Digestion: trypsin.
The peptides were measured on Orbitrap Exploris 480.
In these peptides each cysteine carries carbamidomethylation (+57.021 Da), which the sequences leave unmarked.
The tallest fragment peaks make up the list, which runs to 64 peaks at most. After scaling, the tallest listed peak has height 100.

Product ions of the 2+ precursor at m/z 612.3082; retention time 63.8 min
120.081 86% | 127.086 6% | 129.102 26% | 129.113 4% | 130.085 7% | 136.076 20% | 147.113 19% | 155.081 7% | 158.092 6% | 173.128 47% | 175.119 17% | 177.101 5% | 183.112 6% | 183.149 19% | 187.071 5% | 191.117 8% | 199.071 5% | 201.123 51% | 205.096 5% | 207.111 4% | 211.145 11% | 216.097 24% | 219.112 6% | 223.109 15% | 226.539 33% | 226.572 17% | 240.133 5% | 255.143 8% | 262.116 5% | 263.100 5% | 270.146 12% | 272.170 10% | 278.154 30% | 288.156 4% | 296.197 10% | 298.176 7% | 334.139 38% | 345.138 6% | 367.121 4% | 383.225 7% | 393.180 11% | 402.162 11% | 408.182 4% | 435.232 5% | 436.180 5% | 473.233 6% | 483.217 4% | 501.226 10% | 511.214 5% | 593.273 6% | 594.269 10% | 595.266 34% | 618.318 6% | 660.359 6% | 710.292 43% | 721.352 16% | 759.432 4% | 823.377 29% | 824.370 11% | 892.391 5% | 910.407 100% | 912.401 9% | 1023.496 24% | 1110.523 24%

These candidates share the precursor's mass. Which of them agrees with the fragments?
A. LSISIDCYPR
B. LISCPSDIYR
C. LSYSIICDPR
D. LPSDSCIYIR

A, peptide LSISIDCYPR.

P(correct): 0.99
Peak identities: 129.113 (imm R) | 136.076 (imm Y) | 158.092 (y1-NH3) | 173.128 (a2) | 175.119 (y1) | 183.112 (b2-H2O) | 201.123 (b2) | 255.143 (y2-NH3) | 270.146 (internal SIS-H2O) | 272.170 (y2) | 288.156 (internal SIS) | 296.197 (b3-H2O) | 383.225 (b4-H2O) | 435.232 (y3) | 595.266 (y4) | 710.292 (y5) | 823.377 (y6) | 892.391 (y7-H2O) | 910.407 (y7) | 1023.496 (y8) | 1110.523 (y9)